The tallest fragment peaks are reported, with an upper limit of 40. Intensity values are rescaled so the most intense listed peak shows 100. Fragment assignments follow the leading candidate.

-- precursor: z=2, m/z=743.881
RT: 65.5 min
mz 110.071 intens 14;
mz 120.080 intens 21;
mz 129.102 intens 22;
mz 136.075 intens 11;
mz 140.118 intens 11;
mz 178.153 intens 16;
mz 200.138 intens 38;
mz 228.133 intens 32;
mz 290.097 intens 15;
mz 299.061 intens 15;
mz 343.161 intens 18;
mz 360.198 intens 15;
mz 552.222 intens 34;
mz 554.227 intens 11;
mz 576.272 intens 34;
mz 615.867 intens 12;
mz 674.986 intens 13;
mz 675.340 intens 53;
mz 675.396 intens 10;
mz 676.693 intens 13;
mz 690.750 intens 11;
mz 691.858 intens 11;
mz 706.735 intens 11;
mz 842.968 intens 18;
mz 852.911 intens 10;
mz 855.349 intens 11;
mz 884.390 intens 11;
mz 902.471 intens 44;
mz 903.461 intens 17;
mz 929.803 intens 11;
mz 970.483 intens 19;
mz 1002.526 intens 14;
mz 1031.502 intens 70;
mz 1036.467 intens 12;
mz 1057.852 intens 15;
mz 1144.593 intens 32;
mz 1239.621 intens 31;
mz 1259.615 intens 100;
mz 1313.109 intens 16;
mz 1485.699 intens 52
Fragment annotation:
y3	360.20
y5	576.27
y6	675.34
y8	902.47
y9	1031.50
y10	1144.59
y11	1259.62
b2	228.13
b3	343.16
a2	200.14
Rank 1: NLDLENLVTDANR
Confidence: almost certain, 99%
Modifications: none
Molecular formula: C61H103N19O24
Explained intensity: 47%
Cleavages seen: 7 of 12
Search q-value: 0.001

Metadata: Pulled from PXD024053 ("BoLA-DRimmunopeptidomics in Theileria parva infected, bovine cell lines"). Material from Bos taurus was analysed. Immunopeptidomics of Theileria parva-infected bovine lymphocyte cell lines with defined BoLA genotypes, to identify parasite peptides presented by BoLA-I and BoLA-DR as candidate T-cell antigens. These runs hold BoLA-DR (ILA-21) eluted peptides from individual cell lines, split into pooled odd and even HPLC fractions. Digestion: none; peptides measured without protease treatment.